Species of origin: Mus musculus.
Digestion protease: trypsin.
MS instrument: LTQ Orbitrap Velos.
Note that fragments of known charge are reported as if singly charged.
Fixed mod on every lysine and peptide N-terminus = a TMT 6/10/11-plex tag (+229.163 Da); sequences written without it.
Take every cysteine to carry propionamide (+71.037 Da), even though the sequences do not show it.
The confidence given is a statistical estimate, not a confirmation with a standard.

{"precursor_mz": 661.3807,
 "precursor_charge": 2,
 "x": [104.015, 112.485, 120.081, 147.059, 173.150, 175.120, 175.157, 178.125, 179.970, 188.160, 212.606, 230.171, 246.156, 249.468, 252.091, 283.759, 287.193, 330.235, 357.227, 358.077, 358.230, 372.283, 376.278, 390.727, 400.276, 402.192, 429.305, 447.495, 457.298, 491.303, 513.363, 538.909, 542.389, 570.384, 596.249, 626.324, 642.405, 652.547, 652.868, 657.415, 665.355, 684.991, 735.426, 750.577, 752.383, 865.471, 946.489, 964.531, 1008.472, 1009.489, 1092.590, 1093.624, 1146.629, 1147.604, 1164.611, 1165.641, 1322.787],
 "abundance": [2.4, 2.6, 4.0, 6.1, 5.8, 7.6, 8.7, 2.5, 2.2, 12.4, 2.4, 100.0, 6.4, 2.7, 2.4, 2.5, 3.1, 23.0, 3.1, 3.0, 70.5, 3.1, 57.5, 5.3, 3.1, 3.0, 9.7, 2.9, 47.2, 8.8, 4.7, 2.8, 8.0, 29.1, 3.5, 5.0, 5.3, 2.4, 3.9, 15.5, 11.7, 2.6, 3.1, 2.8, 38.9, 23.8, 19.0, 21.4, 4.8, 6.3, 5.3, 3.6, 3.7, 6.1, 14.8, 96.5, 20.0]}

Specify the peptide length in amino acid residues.
It contains 7 residues.

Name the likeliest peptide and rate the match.
1) QVISCDK, very high

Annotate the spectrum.
230.171 -> intact tag, 330.235 -> a1+, 358.230 -> b1+, 376.278 -> y1+, 429.305 -> a2+, 457.298 -> b2+, 491.303 -> y2+, 542.389 -> a3+, 570.384 -> b3+, 652.868 -> prec-NH3++, 657.415 -> b4+, 665.355 -> y3+, 752.383 -> y4+, 865.471 -> y5+, 946.489 -> b6+, 964.531 -> y6+

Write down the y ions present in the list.
y1, y2, y3, y4, y5 and y6.